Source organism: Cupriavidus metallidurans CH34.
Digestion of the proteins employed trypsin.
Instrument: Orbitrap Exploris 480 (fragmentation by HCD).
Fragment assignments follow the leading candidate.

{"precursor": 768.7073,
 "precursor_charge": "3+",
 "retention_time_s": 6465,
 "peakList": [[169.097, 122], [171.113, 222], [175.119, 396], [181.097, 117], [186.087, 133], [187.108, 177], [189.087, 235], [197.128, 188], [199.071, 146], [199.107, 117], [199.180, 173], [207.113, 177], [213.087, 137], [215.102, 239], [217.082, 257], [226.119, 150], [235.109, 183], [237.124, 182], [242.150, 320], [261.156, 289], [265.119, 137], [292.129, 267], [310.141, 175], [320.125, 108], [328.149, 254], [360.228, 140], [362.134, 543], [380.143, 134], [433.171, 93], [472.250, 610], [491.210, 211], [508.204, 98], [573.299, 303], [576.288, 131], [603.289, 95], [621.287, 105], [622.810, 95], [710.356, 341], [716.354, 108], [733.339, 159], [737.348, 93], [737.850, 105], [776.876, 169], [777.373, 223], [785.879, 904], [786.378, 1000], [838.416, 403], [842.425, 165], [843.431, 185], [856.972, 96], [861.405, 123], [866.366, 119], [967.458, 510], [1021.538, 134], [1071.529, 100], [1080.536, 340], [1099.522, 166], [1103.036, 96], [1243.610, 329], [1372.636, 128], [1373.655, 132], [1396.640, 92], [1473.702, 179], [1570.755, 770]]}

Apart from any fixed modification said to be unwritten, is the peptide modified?
No, none.

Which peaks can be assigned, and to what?
internal PA at 169.10 | internal GL at 171.11 | y1 at 175.12 | internal PT-H2O at 181.10 | a2 at 189.09 | b2-H2O at 199.07 | internal PT at 199.11 | internal YA-CO at 207.11 | b2 at 217.08 | internal YA at 235.11 | internal TY-CO at 237.12 | internal AGL at 242.15 | internal TY at 265.12 | internal YAG at 292.13 | internal PTE-H2O at 310.14 | internal PTE at 328.15 | b3-H2O at 362.13 | b3 at 380.14 | b4-H2O at 433.17 | y4 at 472.25 | internal PTEY at 491.21 | b5 at 508.20 | y5 at 573.30 | b6 at 621.29 | y6 at 710.36 | b7-H2O at 716.35 | internal PTEYLE at 733.34 | y12++ at 737.35 | y12++ iso1 at 737.85 | y13-H2O++ at 776.88 | y13-NH3++ at 777.37 | y13++ at 785.88 | y13++ iso1 at 786.38 | y7 at 838.42 | y14++ at 842.43 | y8 at 967.46 | y9 at 1080.54 | y10 at 1243.61 | y11 at 1372.64 | y12 at 1473.70 | y13 at 1570.76

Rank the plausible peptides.
DTYAGLIPTEYLEQHTPAER - 99%

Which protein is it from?
GCN5-related N-acetyltransferase (Rmet_2776, Q1LJM7), residues 33 to 52.

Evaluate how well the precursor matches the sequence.
That is an error of -3.0 ppm, since the calculated m/z is 768.7096.

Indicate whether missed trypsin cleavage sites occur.
No site was missed.